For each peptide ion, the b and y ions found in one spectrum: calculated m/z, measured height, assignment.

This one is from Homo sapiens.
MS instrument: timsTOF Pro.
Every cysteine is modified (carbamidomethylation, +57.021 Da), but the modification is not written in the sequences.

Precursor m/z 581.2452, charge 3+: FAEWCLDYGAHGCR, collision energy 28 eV
219.113 ... 92 b2
348.155 ... 34 b3
392.171 ... 69 y3
410.680 ... 100 y7^2
468.193 ... 68 y8^2
529.230 ... 60 y4
600.267 ... 14 y5
604.750 ... 92 y10^2
657.289 ... 55 y6
697.790 ... 87 y11^2
762.311 ... 60 y12^2
797.830 ... 64 y13^2
820.352 ... 60 y7
935.379 ... 60 y8
1048.463 ... 39 y9
1208.494 ... 25 y10

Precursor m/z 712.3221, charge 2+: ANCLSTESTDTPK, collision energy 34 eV
244.166 ... 89 y2
346.118 ... 100 b3
459.202 ... 72 b4
561.288 ... 100 y5
648.320 ... 7 y6
777.362 ... 73 y7
878.410 ... 55 y8
965.442 ... 83 y9
1078.526 ... 53 y10
1238.557 ... 51 y11

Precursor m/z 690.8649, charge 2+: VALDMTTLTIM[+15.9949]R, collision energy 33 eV
284.197 ... 42 b3
322.154 ... 48 y2
399.224 ... 83 b4
435.238 ... 24 y3
530.264 ... 46 b5
536.286 ... 100 y4
631.312 ... 74 b6
649.370 ... 49 y5
732.360 ... 39 b7
750.418 ... 88 y6
845.444 ... 29 b8
851.466 ... 57 y7
982.506 ... 57 y8
1097.533 ... 11 y9
1210.617 ... 57 y10
1281.654 ... 35 y11

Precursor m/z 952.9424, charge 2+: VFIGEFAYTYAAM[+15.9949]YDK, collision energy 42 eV
247.144 ... 100 b2
360.228 ... 16 b3
417.250 ... 71 b4
425.203 ... 39 y3
546.292 ... 81 b5
572.238 ... 100 y4
643.276 ... 66 y5
693.361 ... 44 b6
714.313 ... 50 y6
764.398 ... 67 b7
877.376 ... 21 y7
927.461 ... 43 b8
978.424 ... 69 y8
1028.509 ... 34 b9
1141.487 ... 27 y9
1212.524 ... 35 y10
1359.593 ... 72 y11

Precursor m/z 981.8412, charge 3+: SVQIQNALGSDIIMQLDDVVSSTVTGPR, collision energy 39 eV
315.166 ... 100 b3
329.193 ... 76 y3
430.241 ... 66 y4
529.309 ... 48 y5
630.357 ... 69 y6
670.352 ... 74 b6
741.389 ... 47 b7
804.421 ... 66 y8
859.443 ... 53 y16^2
903.489 ... 44 y9
998.527 ... 30 b10
1002.558 ... 34 y10
1045.525 ... 29 y20^2
1117.585 ... 43 y11
1226.638 ... 54 b12
1232.612 ... 31 y12
1345.696 ... 28 y13

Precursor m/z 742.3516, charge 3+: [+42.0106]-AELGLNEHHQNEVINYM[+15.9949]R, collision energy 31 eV
243.098 ... 46 b2
356.182 ... 98 b3
413.203 ... 46 b4
591.782 ... 33 y9^2
599.261 ... 61 y4
660.312 ... 99 y10^2
712.345 ... 54 y5
728.841 ... 100 y11^2
757.355 ... 62 b13^2
769.373 ... 51 b7
811.413 ... 76 y6
850.384 ... 52 y13^2
935.437 ... 69 y15^2
991.979 ... 31 y16^2
1182.557 ... 24 y9
1319.616 ... 23 y10

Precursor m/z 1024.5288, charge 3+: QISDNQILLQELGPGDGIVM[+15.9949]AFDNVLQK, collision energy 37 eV
541.271 ... 100 y9^2
799.394 ... 61 b7
810.409 ... 93 y15^2
838.919 ... 54 y16^2
863.462 ... 80 y7
1395.748 ... 19 b12

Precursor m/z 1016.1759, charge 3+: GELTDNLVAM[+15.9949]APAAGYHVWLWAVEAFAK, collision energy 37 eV
300.155 ... 100 b3
401.203 ... 62 b4
630.273 ... 42 b6
842.425 ... 40 b8
958.496 ... 40 y17^2
1006.980 ... 35 b19^2
1103.051 ... 74 y20^2

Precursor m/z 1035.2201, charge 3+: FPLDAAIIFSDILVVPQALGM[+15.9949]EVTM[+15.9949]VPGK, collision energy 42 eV
301.187 ... 100 y3
400.255 ... 65 y4
615.314 ... 51 b6
648.339 ... 30 y6
728.398 ... 49 b7
745.373 ... 84 y14^2
747.407 ... 39 y7
794.907 ... 32 y15^2
841.482 ... 20 b8
876.450 ... 61 y8
988.550 ... 41 b9
1023.485 ... 54 y9
1080.506 ... 28 y10
1190.609 ... 30 b11
1193.590 ... 15 y11
1264.628 ... 34 y12
1489.739 ... 5 y14
1515.846 ... 54 b14

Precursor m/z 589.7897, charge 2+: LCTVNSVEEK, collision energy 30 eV
274.122 ... 53 b2
375.170 ... 50 b3
405.198 ... 39 y3
504.266 ... 32 y4
591.298 ... 23 y5
675.313 ... 30 b6
705.341 ... 35 y6
774.381 ... 47 b7
804.410 ... 100 y7
905.457 ... 91 y8
1065.488 ... 44 y9

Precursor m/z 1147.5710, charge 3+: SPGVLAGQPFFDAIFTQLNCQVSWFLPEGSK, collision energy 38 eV
517.262 ... 100 y5
630.346 ... 26 y6
710.383 ... 40 b8
777.414 ... 43 y7
963.493 ... 24 y8
1050.526 ... 31 y9
1277.652 ... 22 y11
1400.721 ... 37 b14